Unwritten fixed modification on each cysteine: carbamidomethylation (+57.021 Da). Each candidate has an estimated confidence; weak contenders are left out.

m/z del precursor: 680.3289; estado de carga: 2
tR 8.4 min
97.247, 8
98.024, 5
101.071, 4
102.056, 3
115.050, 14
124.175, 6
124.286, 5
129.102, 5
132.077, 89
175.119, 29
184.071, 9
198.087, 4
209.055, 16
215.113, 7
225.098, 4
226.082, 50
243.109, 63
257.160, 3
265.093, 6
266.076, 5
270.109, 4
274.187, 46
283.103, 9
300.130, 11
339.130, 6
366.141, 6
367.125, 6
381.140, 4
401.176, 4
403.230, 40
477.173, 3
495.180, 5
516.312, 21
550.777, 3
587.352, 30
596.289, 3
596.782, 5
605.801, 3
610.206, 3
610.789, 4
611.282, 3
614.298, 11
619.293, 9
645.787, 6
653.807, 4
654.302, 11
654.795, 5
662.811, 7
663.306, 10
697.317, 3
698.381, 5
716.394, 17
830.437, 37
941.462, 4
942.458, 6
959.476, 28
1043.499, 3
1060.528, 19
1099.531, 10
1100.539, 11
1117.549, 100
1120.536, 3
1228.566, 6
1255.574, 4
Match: NQGTENEAIEVR 80% / NQGTENEALEVR 20%
I/L variants: identical fragment masses.
Measured neutral mass: 1358.643 Da
Peak labels (first sequence): y1 (175.119), y2 (274.187), y3 (403.230), y4 (516.312), y5 (587.352), y6 (716.394), y7 (830.437), y8 (959.476), y9 (1060.528), y10 (1117.549), b2 (243.109), b3 (300.130), b4 (401.176), y2-17 (257.160), y6-18 (698.381), y8-18 (941.462), y8-17 (942.458), y9-17 (1043.499), y10-18 (1099.531), y11-18^2+ (614.298), b2-18 (225.098), b2-17 (226.082), b3-17 (283.103), a2 (215.113), immonium Q (101.071), immonium E (102.056), y10-18 M+1 (1100.539)

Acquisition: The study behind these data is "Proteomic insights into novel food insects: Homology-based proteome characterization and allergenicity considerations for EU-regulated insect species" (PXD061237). Six edible insect species were profiled by nanoflow LC-MS/MS to build homology-based protein databases and detect allergens. The design compares species rather than treatments. The sample: material: dried whole insect powder. Protein digestion was performed with trypsin. The mass spectrometer was Q Exactive HF.